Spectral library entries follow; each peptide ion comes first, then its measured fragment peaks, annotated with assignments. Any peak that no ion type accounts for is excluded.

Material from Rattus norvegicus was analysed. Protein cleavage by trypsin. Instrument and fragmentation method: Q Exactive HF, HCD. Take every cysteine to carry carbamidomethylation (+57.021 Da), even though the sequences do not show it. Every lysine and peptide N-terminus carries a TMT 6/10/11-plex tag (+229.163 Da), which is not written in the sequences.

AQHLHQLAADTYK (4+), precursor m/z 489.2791
101.071: 3% Q immonium
110.072: 13% H immonium
136.076: 38% Y immonium
217.082: 2% int(DT)
230.171: 31% cleaved tag
266.126: 2% int(QH)
270.173: 3% y2 2+
301.207: 2% b1
315.513: 3% b6 3+
353.209: 3% b7 3+
376.276: 100% y1
379.207: 2% int(QHL)
408.738: 12% b5 2+
429.265: 2% b2
472.769: 33% b6 2+
529.310: 20% b7 2+
538.334: 3% a3
539.339: 29% y2
564.829: 20% b8 2+
566.325: 9% b3
600.348: 8% b9 2+
640.388: 6% y3
657.861: 13% b10 2+
679.412: 9% b4
699.382: 3% b11-H2O 2+
737.397: 3% y4-H2O
755.410: 2% y4
816.469: 4% b5
Estimated confidence: 0.99

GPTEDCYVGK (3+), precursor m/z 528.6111
102.055: 12% E immonium
133.043: 70% C(cam) immonium
136.076: 91% Y immonium
230.171: 55% cleaved tag
376.275: 47% y1
433.299: 100% y2
485.292: 11% b3
532.367: 40% y3
614.333: 14% b4
695.417: 10% y4
729.364: 25% b5
889.395: 25% b6
1052.449: 11% b7
Estimated confidence: 0.99

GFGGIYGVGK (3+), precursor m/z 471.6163
120.081: 6% F immonium
136.076: 100% Y immonium
157.097: 5% int(GV)
193.098: 2% int(YG-CO)
221.093: 6% int(YG)
230.171: 15% cleaved tag
287.192: 2% b1
376.276: 17% y1
433.298: 90% y2
491.283: 3% b3
520.307: 3% a4
532.368: 10% y3
548.305: 39% b4
589.389: 32% y4
633.394: 24% a5
661.389: 52% b5
752.454: 3% y5
824.452: 8% b6
881.474: 20% b7
Estimated confidence: 0.99

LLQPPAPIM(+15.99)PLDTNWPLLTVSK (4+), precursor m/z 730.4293
159.092: 28% W immonium
183.149: 28% int(PI-CO)
211.144: 30% int(PI)
230.170: 11% cleaved tag
266.150: 11% int(PPA)
324.229: 6% int(PLL)
326.171: 7% int(PLD)
343.254: 5% b1
358.180: 38% int(PIM(+15.99))
376.276: 36% y1
425.274: 8% int(PLLT)
427.222: 4% int(PLDT)
456.339: 12% b2
463.308: 100% y2
476.288: 5% int(PPAPI)
541.260: 6% int(PLDTN)
562.377: 36% y3
584.398: 88% b3
623.326: 8% int(PPAPIM(+15.99))
663.425: 53% y4
727.343: 12% int(PLDTNW)
776.508: 22% y5
821.548: 10% a6
849.539: 80% b6
968.633: 5% y7-H2O
986.648: 29% y7
1059.680: 12% b8
1206.713: 16% b9
Estimated confidence: 0.99